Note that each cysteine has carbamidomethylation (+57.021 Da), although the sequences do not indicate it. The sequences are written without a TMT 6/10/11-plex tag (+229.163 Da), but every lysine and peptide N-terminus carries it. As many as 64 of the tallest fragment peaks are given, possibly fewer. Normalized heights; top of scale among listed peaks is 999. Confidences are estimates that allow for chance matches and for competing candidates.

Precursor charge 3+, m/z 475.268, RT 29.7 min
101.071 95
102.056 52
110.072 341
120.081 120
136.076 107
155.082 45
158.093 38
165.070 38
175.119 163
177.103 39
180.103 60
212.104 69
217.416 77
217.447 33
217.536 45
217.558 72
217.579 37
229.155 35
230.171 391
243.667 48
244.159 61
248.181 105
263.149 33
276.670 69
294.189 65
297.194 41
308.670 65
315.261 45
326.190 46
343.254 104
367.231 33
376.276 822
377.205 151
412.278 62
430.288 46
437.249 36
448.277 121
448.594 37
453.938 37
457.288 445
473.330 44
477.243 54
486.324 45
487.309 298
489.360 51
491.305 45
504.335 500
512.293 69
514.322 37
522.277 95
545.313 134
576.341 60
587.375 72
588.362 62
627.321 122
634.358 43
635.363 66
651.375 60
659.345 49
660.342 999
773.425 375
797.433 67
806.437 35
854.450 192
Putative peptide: ISDDLM[Oxidation]QK, firm, 99%
Chemical formula: C55[13C]8H108N12[15N]2O20S | Monoisotopic mass: 1422.7794 Da | Share of listed intensity explained: 54% | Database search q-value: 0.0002 | Protein match: 26S proteasome non-ATPase regulatory subunit 3 (Psmd3, A6HIT6) | Protein's organism: Rattus norvegicus | Observed mass: 1422.782 Da | Stretches of unproven order: none
Peak annotations: immonium Q (101.071), cleaved tag (230.171), y_2-NH3++ (244.159), y_3-CH4SO++ (294.189), a_1 (315.261), y_3++ (326.190), b_1 (343.254), y_1 (376.276), b_2-H2O (412.278), b_2 (430.288), precursor-CH4SO+++ (453.938), y_2-H2O (486.324), y_2-NH3 (487.309), y_2 (504.335), b_3 (545.313), y_3-CH4SO (587.375), y_3 (651.375), b_4 (660.342), b_5 (773.425)

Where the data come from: organism=Rattus norvegicus. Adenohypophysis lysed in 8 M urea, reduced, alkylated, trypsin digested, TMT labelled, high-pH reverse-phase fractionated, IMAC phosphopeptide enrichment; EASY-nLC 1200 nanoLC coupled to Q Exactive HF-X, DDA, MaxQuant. Recorded for this sample: material: adenohypophysis; multiplexed conditions: negative control and GnRH (gonadorelin) treated. Proteolysis: trypsin. MS/MS fragmentation: HCD.